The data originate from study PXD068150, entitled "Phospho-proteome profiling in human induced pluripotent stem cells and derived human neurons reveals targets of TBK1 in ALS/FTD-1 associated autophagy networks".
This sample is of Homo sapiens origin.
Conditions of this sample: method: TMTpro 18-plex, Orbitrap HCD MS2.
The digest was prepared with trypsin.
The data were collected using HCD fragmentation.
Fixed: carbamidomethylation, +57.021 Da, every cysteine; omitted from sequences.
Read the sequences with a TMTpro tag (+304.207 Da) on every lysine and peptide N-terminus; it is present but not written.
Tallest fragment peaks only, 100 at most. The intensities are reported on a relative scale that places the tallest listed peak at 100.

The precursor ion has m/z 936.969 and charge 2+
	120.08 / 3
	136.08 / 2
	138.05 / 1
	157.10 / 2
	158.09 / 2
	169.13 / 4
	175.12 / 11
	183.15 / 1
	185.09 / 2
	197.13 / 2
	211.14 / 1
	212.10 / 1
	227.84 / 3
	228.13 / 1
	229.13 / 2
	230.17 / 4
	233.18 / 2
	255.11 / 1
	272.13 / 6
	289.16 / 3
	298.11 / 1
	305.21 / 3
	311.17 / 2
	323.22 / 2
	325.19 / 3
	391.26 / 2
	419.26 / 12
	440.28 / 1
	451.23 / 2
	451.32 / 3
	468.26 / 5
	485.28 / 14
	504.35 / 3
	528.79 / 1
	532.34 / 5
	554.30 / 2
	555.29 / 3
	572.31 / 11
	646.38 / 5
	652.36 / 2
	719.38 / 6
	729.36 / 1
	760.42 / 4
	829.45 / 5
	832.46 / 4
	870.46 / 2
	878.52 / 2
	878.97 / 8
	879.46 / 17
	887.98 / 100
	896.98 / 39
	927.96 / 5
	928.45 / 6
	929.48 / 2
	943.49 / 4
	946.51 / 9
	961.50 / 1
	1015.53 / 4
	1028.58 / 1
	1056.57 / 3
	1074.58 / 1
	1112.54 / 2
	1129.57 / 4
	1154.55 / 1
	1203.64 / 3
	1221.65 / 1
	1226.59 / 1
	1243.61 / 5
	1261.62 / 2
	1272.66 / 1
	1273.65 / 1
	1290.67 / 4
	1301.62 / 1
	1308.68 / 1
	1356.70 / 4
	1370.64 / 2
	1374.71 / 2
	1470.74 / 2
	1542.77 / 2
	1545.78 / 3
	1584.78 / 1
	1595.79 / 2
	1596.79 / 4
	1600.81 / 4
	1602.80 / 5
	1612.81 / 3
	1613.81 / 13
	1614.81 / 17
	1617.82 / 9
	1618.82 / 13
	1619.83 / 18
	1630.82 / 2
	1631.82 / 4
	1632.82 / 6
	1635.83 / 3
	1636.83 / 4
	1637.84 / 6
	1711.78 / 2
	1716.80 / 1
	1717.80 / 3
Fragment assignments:
| m/z | ion |
|---|---|
| 175.12 | y1 |
| 289.16 | y2 |
| 485.28 | y4 |
| 572.31 | y5 |
| 719.38 | y6 |
| 832.46 | y7 |
| 946.51 | y8 |
| 419.26 | b1 |
| 532.34 | b2 |
| 646.38 | b3 |
| 760.42 | b4 |
| 1154.55 | b7 |
| 1301.62 | b8 |
| 158.09 | y1-NH3 |
| 272.13 | y2-NH3 |
| 468.26 | y4-NH3 |
| 554.30 | y5-H2O |
| 555.29 | y5-NH3 |
| 929.48 | y8-NH3 |
| 1015.53 | y9-H3PO4 |
| 1129.57 | y10-H3PO4 |
| 1243.61 | y11-H3PO4 |
| 1356.70 | y12-H3PO4 |
| 829.45 | b5-H3PO4 |
| 943.49 | b6-H3PO4 |
| 1056.57 | b7-H3PO4 |
| 1203.64 | b8-H3PO4 |
| 1290.67 | b9-H3PO4 |
| 1370.64 | b9-H2O |
| 391.26 | a1 |
| 504.35 | a2 |
| 887.98 | p-H3PO4²⁺ |
| 927.96 | p-H2O²⁺ |
| 928.45 | p-NH3²⁺ |
| 157.10 | SP-CO internal |
| 169.13 | PV-CO internal |
| 185.09 | SP internal |
| 197.13 | PV internal |
| 228.13 | LN internal |
| 311.17 | PVN internal |
| 120.08 | imm. F |
| 305.21 | intact tag |
Proposed peptide: NLNNS[Phospho]NLFSPVNR - 99%
PTMs: phosphorylation on S5 | Formula: C71[13C]7H127N22[15N]2O27P | Calculated monoisotopic mass: 1871.9216 Da | Bond coverage: 11 of 12 | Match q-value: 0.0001 | Protein match: Nuclear pore complex protein Nup98-Nup96 (NUP98, P52948) | Taxon: Homo sapiens | Stretches of unproven order: P10-V11